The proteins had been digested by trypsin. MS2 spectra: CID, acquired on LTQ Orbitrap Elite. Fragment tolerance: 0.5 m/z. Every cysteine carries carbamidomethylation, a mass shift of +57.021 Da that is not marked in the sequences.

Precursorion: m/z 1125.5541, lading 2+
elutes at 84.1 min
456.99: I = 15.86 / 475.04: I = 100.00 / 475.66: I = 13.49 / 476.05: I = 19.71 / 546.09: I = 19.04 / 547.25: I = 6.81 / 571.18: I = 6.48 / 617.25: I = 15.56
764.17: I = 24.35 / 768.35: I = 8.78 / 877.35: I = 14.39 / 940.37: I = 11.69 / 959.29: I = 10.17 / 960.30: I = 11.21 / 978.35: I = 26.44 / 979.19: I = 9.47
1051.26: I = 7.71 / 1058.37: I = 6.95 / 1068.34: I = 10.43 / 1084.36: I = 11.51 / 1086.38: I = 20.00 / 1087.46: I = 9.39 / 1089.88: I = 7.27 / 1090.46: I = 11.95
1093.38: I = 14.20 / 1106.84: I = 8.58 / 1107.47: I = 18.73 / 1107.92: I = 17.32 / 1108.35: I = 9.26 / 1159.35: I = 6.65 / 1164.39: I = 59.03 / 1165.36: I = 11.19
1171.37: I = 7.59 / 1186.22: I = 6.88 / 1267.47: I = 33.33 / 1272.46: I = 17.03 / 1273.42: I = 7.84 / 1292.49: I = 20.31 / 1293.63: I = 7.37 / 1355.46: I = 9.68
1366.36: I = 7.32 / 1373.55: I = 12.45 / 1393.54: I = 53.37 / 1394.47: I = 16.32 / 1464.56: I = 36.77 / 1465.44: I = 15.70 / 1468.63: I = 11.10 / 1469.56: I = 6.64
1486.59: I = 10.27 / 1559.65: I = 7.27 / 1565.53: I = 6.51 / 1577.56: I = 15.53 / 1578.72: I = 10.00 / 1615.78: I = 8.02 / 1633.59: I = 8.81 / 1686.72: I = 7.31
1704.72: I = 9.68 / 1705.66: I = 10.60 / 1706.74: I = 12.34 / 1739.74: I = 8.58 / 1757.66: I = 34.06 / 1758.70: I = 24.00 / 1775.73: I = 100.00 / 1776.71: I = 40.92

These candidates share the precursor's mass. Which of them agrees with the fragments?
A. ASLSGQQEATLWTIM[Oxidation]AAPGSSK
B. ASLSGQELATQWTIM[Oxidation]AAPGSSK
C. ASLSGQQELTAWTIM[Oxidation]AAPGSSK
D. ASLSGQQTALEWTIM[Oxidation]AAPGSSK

Chosen: B (ASLSGQELATQWTIM[Oxidation]AAPGSSK).

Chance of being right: 0.99
What each peak is: 475.04 [y5], 1775.73 [b17], 1164.39 [y11], 1393.54 [y13], 1776.71 [b17 13C], 1464.56 [y14], 1757.66 [b17-H2O], 978.35 [y10], 764.17 [y8], 1292.49 [y12], 1086.38 [b11], 546.09 [y6], 1272.46 [b12], 1394.47 [y13 13C], 1465.44 [y14 13C], 617.25 [y7], 1577.56 [y15], 877.35 [y9], 1373.55 [b13], 1706.74 [y16], 940.37 [b10-H2O], 960.30 [y10-H2O], 1165.36 [y11 13C], 1468.63 [b14-H2O], 1705.66 [b16 13C], 1068.34 [b11-H2O], 1486.59 [b14], 1578.72 [y15 13C], 1355.46 [b13-H2O], 1704.72 [b16], 979.19 [y10 13C], 1087.46 [b11 13C], 1633.59 [b15], 768.35 [b8-H2O], 1273.42 [b12 13C], 1293.63 [y12 13C], 1686.72 [b16-H2O], 1089.88 [y21(2+)], 1559.65 [y15-H2O], 1058.37 [a11], 547.25 [y6 13C]